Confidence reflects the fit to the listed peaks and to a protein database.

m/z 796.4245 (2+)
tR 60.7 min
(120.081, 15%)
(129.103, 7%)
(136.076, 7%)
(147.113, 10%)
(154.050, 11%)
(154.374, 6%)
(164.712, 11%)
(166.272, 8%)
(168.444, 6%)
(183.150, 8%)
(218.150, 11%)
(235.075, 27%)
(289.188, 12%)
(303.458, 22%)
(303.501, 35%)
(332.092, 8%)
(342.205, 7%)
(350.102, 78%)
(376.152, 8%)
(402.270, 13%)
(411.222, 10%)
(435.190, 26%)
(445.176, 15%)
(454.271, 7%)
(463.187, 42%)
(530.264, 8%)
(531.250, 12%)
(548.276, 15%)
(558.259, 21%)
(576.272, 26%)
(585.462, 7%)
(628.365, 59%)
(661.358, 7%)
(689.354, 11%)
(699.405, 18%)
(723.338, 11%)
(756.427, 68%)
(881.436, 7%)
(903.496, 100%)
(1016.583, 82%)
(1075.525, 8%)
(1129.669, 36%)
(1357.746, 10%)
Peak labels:
- y1+ +K, 147.113
- y2+ +A, 218.150
- y3+ +A, 289.188
- y4+ +L, 402.270
- y6+ +PE, 628.365
- y7+ +A, 699.405
- y8+ +G, 756.427
- y9+ +F, 903.496
- y10+ +L, 1016.583
- y11+ +L, 1129.669
- b2+ +SM(+15.99), 235.075
- b3+ +D, 350.102
- b4+ +L, 463.187
- b5+ +L, 576.272
- b6+ +L, 689.354
- y1-H2O+, 129.103
- b3-H2O+, 332.092
- b4-H2O+, 445.176
- b5-H2O+, 558.259
- a4+, 435.190
- a5+, 548.276
- a6+, 661.358
- internal DLL, 342.205
- internal M(+15.99)DL, 376.152
- internal APEL, 411.222
- F immonium, 120.081
Interpretation: SM(+15.99)DLLLFGAPELAAK (confidence 99%)
Modified residues: oxidation on M2 | Molecular formula: C72H118N16O22S | Share of listed intensity explained: 80% | Bonds covered: 12 of 14 | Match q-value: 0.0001 | From protein: Probable cytochrome P450 6a20 (Cyp6a20, Q9V773) | Order taken from the database: S1-M2, P10-E11

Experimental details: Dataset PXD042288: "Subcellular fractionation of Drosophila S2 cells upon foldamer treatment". The sample derives from Drosophila melanogaster. Sample details: material: cultured cells; medium: Schneider's Drosophila medium; time: 48 h. The protein sample was treated with trypsin for digestion. The instrument in this experiment was Q Exactive HF; ions were fragmented by HCD.